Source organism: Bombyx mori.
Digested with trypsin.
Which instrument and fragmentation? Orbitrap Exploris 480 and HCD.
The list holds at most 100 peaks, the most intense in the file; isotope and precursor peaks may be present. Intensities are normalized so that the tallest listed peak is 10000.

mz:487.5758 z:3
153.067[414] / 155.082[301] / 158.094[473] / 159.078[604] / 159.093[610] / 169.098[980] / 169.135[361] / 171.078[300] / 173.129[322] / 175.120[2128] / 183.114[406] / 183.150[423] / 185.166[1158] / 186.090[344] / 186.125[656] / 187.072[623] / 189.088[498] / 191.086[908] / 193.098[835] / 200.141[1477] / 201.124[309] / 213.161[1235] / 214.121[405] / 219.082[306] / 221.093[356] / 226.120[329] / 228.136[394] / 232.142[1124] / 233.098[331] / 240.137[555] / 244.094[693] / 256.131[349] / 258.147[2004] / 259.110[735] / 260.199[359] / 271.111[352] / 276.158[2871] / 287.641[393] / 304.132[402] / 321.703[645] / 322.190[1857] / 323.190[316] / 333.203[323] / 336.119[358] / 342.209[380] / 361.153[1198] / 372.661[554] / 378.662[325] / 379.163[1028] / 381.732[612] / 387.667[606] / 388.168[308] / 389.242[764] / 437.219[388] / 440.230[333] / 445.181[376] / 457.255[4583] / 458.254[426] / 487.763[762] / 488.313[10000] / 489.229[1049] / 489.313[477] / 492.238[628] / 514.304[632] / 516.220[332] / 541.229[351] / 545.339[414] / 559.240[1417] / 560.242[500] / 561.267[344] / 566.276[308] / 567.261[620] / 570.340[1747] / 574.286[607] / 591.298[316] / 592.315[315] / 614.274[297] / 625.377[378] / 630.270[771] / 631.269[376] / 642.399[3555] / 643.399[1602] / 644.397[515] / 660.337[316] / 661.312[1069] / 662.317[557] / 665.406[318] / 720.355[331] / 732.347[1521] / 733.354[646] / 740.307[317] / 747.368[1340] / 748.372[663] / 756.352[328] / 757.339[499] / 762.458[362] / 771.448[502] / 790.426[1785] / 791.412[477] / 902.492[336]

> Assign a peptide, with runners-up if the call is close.
PASTSDMEPLREK 99%

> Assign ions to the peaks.
276.158 is y2 | 545.339 is y4 | 642.399 is y5 | 321.703 is y5²⁺ | 771.448 is y6 | 902.492 is y7 | 169.098 is b2 | 256.131 is b3 | 559.240 is b6 | 258.147 is y2-H2O | 625.377 is y5-NH3 | 541.229 is b6-H2O | 228.136 is a3 | 560.242 is b6 iso1 | 643.399 is y5 iso1 | 644.397 is y5 iso2